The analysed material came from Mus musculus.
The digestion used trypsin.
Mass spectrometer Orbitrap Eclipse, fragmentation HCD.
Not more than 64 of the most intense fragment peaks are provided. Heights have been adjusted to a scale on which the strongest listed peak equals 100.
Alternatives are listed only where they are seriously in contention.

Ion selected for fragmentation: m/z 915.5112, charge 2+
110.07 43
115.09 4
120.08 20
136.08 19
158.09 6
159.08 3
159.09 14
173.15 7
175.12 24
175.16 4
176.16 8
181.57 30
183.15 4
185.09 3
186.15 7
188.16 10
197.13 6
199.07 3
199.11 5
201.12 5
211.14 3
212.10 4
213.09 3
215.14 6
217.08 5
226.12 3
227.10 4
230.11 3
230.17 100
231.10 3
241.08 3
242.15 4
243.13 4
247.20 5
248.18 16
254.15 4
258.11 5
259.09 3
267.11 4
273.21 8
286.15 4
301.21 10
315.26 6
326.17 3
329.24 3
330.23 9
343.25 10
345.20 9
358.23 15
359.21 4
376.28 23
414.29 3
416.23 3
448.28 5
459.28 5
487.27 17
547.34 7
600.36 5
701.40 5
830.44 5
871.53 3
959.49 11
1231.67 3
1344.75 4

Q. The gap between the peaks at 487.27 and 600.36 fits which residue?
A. A residue mass of 113.08, that of leucine or isoleucine (L/I), matches the observed gap of 113.09.

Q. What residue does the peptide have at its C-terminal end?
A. Residue: arginine (R).

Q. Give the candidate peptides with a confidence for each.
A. (+229.16)-QELTEELAGTILQR (confident)

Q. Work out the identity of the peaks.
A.
230.17 whole tag
175.12 y1
487.27 b2
358.23 b1
959.49 b6
330.23 a1
158.09 y1-NH3
701.40 b4
600.36 b3
459.28 a2
830.44 b5
286.15 y2-NH3
871.53 y8

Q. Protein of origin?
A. Rab effector MyRIP (Myrip, Q8K3I4), residues 230 to 243.

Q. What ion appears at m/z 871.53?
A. Ion y8 is the peak at m/z 871.53: the last 8 residues (LAGTILQR), charge 1+.

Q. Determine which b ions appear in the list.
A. b1, b2, b3, b4, b5 and b6.

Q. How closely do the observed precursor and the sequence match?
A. Theoretical m/z = 915.5121, thus error = -1.0 ppm.